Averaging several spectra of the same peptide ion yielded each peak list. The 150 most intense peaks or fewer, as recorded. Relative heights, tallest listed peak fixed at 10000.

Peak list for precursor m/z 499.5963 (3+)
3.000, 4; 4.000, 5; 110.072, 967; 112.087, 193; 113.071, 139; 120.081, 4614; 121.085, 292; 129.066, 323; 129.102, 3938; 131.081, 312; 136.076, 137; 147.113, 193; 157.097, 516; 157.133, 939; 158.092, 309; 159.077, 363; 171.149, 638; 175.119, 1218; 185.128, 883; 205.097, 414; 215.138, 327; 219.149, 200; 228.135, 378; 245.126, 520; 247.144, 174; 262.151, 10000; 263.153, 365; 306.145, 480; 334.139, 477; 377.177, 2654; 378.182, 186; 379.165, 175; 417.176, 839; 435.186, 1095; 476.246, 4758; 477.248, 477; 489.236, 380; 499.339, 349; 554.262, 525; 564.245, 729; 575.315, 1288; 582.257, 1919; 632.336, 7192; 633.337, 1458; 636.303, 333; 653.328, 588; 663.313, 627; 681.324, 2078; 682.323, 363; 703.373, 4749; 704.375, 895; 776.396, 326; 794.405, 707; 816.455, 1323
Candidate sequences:
1. TGFEFVLAGVVDSR | firm
Modified residues: none; Chemical formula: C68H105N17O21; Intensity explained: 94%; Cleavages seen: 12 of 13; Protein match: Bifunctional aspartokinase/homoserine dehydrogenase 2 (metL, P00562); Taxon: Escherichia coli; Residues the ladder does not order: T1-G2
Annotation: {"175.119": "y1", "262.151": "y2", "377.177": "y3", "476.246": "y4", "575.315": "y5", "632.336": "y6", "703.373": "y7", "816.455": "y8", "159.077": "b2", "306.145": "b3", "435.186": "b4", "582.257": "b5", "681.324": "b6", "794.405": "b7", "158.092": "y1-NH3", "245.126": "y2-NH3", "417.176": "b4-H2O", "564.245": "b5-H2O", "663.313": "b6-H2O", "776.396": "b7-H2O", "131.081": "a2", "554.262": "a5", "653.328": "a6", "129.066": "int(AG)", "129.102": "int(GV-CO)", "157.097": "int(GV)", "157.133": "int(LA-CO)", "185.128": "int(LA)", "205.097": "int(GF)", "219.149": "int(FV-CO)", "228.135": "int(AGV)", "247.144": "int(FV)", "334.139": "int(GFE)", "112.087": "Imm-R-NH3", "120.081": "Imm-F", "121.085": "Imm-F isotope", "263.153": "y2 isotope", "378.182": "y3 isotope", "477.248": "y4 isotope", "633.337": "y6 isotope", "682.323": "b6 isotope", "704.375": "y7 isotope"}

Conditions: Taxonomy: Escherichia coli. Note that fragmentation was by HCD.